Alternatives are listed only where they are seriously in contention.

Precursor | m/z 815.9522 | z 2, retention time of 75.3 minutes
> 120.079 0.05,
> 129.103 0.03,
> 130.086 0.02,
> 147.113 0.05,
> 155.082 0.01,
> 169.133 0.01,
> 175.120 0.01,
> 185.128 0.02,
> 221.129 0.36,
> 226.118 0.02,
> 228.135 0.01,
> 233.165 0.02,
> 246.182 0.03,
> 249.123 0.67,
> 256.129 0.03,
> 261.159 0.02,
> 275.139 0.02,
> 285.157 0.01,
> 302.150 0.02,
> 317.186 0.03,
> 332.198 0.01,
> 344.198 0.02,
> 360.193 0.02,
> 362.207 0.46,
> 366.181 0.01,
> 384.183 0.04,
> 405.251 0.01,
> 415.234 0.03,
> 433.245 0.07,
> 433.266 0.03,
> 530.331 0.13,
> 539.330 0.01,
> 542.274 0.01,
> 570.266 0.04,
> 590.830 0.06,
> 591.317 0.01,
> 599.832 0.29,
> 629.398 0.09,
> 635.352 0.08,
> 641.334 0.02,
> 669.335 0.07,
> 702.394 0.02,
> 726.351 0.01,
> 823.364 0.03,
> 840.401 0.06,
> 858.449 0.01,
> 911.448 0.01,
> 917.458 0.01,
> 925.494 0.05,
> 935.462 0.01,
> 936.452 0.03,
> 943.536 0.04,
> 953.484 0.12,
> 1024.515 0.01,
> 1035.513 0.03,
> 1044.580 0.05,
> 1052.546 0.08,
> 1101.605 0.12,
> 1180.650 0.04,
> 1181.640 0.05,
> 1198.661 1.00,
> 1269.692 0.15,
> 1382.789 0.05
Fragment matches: 147.113: y1 +K, 246.182: y2 +V, 530.331: y5 +GNI, 629.398: y6 +V, 943.536: y8 +QW, 1044.580: y9 +T, 1101.605: y10 +G, 1198.661: y11 +P, 599.832: y11^2+, 1269.692: y12 +A, 635.352: y12^2+, 1382.789: y13 +L, 249.123: b2 +TF, 362.207: b3 +L, 433.245: b4 +A, 129.103: y1-H2O, 130.086: y1-NH3, 1180.650: y11-H2O, 1181.640: y11-NH3, 590.830: y11-H2O^2+, 591.317: y11-NH3^2+, 344.198: b3-H2O, 415.234: b4-H2O, 221.129: a2, 405.251: a4, 155.082: internal PG, 185.128: internal LA, 226.118: internal APG, 228.135: internal NI, 233.165: internal FL-CO, 256.129: internal PGT, 261.159: internal FL, 285.157: internal GNI, 332.198: internal FLA, 570.266: internal PGTQW, 669.335: internal PGTQWV, 120.079: immonium F
Putative peptide: TFLAPGTQWVGNIVK (confidence 0.99)
PTMs: none
Chemical formula: C77H119N19O20
Monoisotopic mass: 1629.8879 Da
Precursor error: +1.2 ppm
Matched intensity: 86%
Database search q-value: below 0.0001
Source protein: Glutamate pyruvate transaminase (SMACR_06144, A0A8S8ZJI5)
Location: 462-476
Taxon: Sordaria macrospora
Termini: one end was not made by the enzyme
Residues whose order the peaks leave open: T1-F2, Q8-W9, G11-I13

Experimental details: Sample origin: Sordaria macrospora. Digestion: trypsin.